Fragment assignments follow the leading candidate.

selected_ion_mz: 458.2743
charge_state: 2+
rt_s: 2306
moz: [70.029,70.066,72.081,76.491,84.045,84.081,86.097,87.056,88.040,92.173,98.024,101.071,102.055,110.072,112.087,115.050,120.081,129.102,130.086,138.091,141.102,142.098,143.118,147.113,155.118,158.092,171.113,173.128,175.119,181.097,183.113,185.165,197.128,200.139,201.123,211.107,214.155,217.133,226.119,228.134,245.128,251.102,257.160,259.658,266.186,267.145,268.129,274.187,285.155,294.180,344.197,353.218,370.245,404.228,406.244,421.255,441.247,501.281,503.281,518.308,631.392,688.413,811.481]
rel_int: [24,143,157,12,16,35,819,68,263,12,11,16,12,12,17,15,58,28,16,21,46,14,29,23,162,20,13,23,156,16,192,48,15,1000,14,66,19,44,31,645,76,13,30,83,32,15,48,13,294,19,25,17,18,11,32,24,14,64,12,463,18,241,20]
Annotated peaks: {"175.119": "y1 +R", "274.187": "y2 +V", "421.255": "y3 +F", "518.308": "y4 +P", "259.658": "y4++", "631.392": "y5 +I", "688.413": "y6 +G", "228.134": "b2 +NL", "285.155": "b3 +G", "158.092": "y1-NH3", "404.228": "y3-NH3", "501.281": "y4-NH3", "211.107": "b2-NH3", "267.145": "b3-H2O", "268.129": "b3-NH3", "87.056": "a1", "200.139": "a2", "257.160": "a3", "143.118": "internal-LG-CO", "171.113": "internal-LG", "217.133": "internal-PF-CO", "245.128": "internal-PF", "344.197": "internal-PFV", "70.066": "immonium P", "72.081": "immonium V", "86.097": "immonium L/I", "112.087": "immonium R-NH3", "120.081": "immonium F"}
Leading candidate: NLGIPFVR - firm
Modified residues: none
Molecular formula: C43H70N12O10
Calculated mass: 914.5338 Da
Precursor mass error: +0.3 ppm
Matched intensity: 78%
Cleavages seen: 6 of 7
Protein match: Phosphoglucosamine mutase (glmM, B6END8)
Measured neutral mass: 914.534 Da

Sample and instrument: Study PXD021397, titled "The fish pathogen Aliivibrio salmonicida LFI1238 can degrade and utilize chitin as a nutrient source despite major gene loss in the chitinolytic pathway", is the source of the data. Organism of origin: Aliivibrio salmonicida LFI1238. Protease used: trypsin. Instrument: Q Exactive, HCD.